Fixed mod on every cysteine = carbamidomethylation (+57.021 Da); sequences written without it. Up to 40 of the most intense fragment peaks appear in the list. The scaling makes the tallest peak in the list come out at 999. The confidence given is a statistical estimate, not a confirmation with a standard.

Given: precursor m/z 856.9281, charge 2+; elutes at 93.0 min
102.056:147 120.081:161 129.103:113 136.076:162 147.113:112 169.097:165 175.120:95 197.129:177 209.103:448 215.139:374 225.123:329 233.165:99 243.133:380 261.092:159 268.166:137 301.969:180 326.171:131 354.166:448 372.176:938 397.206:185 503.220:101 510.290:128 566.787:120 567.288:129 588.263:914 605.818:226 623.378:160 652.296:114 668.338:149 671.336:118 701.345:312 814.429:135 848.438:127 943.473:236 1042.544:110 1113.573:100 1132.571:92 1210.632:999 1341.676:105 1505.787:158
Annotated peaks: y11 (1210.63); b3 (372.18); y5 (588.26); b3-H2O (354.17); b2 (243.13); a2 (215.14); b2-H2O (225.12); y6 (701.35); y8 (943.47); y11++ (605.82); int(PAVE) (397.21); int(PA) (169.10); int(PAVEIL) (623.38); int(EM) (261.09); a1 (102.06); int(PAV) (268.17); y7 (814.43); int(LPD) (326.17); int(PAVEI) (510.29); y12++ (671.34); y1-H2O (129.10); y1 (147.11); y9 (1042.54); y12 (1341.68); b4 (503.22); y10 (1113.57)
Candidates: {"ELEMPAVEILPDNDK": "99%"}
Mods: none
Elemental formula: C74H121N17O27S
Precursor mass error: +4.5 ppm
Intensity explained: 77%
Cleavages seen: 10 of 14
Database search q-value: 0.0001

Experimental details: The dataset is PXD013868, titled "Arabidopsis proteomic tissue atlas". Species sampled: Arabidopsis thaliana. Sample details: strain: Columbia-0; genotype: wild type. The protein sample was treated with trypsin for digestion. Run on Q Exactive HF, fragmented with HCD.